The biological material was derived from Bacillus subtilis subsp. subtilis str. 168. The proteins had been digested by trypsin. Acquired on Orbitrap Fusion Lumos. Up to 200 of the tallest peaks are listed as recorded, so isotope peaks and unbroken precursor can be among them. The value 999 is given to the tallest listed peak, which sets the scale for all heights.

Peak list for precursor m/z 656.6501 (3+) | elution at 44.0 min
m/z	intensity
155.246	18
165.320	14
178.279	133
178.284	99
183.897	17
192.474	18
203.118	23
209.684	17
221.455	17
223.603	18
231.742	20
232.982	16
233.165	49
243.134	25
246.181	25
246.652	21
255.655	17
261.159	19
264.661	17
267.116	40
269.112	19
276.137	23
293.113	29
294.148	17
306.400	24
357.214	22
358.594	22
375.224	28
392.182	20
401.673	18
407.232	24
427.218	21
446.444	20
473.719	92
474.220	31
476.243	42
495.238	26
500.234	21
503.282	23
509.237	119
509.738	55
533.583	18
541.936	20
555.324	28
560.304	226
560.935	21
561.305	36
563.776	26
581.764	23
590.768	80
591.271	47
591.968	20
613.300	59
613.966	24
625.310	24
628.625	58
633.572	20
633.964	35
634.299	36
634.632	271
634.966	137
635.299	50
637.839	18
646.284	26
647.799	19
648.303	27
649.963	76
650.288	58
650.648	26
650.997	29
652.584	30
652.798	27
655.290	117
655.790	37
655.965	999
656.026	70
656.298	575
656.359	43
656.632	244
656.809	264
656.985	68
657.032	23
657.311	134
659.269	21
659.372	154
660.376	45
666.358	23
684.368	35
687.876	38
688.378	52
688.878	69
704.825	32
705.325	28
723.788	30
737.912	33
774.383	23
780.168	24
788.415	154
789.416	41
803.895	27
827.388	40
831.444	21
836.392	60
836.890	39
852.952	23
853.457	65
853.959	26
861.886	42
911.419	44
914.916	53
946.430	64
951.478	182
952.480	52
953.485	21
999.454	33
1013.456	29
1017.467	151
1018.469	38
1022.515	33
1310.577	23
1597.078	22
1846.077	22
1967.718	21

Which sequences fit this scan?
ELRGVEM(ox)DAYEVGQEVK
Estimated probability: 0.99
Also possible: -

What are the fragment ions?
246.181 y2, 375.224 y3, 503.282 y4, 560.304 y5, 659.372 y6, 788.415 y7, 951.478 y8, 476.243 y8 2+, 1022.515 y9, 243.134 b2, 555.324 b5, 684.368 b6, 946.430 b8, 473.719 b8 2+, 1017.467 b9, 509.237 b9 2+, 590.768 b10 2+, 704.825 b12 2+, 861.886 b15 2+, 911.419 b16 2+, 357.214 y3-H2O, 666.358 b6-H2O, 999.454 b9-H2O, 500.234 b9-H2O 2+, 581.764 b10-H2O 2+, 646.284 b11-H2O 2+, 650.648 precursor-H2O 3+, 293.113 int(YE), 392.182 int(YEV), 474.220 b8 2+ 13C, 509.738 b9 2+ 13C, 561.305 y5 13C, 591.271 b10 2+ 13C, 660.376 y6 13C, 705.325 b12 2+ 13C, 789.416 y7 13C, 952.480 y8 13C, 953.485 y8 13C2, 1018.469 b9 13C

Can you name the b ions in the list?
b2, b5, b6, b8, b9, b10, b12, b15 and b16.